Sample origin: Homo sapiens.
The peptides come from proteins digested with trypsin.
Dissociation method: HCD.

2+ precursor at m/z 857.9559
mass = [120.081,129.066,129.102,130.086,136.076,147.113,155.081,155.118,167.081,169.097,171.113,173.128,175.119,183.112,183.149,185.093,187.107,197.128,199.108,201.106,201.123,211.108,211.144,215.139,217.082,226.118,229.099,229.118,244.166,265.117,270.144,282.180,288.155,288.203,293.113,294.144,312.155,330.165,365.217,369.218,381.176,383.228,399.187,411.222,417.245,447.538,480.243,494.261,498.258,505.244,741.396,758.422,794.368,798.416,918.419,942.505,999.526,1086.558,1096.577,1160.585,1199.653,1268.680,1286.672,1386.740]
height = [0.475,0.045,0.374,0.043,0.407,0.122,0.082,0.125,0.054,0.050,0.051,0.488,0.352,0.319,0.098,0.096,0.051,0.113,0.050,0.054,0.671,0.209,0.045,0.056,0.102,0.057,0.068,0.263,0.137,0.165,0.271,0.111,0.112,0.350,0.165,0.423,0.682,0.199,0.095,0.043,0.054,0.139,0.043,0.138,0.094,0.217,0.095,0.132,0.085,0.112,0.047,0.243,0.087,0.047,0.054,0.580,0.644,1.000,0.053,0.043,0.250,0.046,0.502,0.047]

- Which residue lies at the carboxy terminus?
  The residue is arginine (R).

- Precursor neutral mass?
  That works out to 1713.897 Da: (m/z − 1.00728) × 2.

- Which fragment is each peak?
    175.12 y_1+
  288.20 y_2+
  417.25 y_3+
  758.42 y_6+
  942.51 y_8+
  999.53 y_9+
  1086.56 y_10+
  1199.65 y_11+
  1286.67 y_12+
  229.12 b_2+
  330.17 b_3+
  741.40 y_6-NH3+
  211.11 b_2-H2O+
  312.16 b_3-H2O+
  411.22 b_4-H2O+
  498.26 b_5-H2O+
  201.12 a_2+
  155.08 int(GP)
  167.08 int(PS-H2O)
  169.10 int(VS-H2O)
  185.09 int(PS)
  187.11 int(VS)
  201.11 int(PM-CO)
  229.10 int(PM)
  270.14 int(TVS-H2O)
  288.16 int(TVS)

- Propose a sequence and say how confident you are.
  EVTVSLSGPSPMIEIR 0.99